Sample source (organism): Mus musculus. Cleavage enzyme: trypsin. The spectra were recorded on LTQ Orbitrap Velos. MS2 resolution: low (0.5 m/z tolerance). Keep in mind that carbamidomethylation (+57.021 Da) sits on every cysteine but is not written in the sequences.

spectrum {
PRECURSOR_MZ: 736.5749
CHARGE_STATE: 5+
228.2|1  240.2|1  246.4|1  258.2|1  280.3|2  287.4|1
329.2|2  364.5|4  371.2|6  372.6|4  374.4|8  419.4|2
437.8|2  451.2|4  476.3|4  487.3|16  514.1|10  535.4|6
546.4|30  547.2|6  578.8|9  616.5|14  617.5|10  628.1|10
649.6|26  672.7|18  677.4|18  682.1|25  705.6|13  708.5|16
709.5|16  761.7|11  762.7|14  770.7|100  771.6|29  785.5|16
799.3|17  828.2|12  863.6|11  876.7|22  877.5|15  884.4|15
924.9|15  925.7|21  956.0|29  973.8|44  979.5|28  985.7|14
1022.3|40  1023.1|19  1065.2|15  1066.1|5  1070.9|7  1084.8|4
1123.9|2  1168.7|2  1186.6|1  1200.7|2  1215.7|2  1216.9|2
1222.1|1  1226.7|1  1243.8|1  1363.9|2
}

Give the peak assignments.
b14^2 770.7 | y18^2 973.8 | y19^2 1022.3 | b28^3 979.5 | y16^2 876.7 | b6 677.4 | y4 487.3 | y17^2 924.9 | b30^3 1065.2 | y5 616.5 | y15^2 828.2 | y3 374.4 | y20^2 1070.9 | b4 451.2 | y11 1200.7

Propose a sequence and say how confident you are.
[Acetyl]-AAEHPEPPKGELQLPPPPPPGHYGAWAAQELQAR (prob. 99%)

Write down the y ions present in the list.
y3, y4, y5, y11, y15, y16, y17, y18, y19 and y20.

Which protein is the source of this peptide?
Splicing factor 3B subunit 2 (Sf3b2, Q3UJB0), residues 2 to 35.

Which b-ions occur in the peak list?
b4, b6, b14, b28 and b30.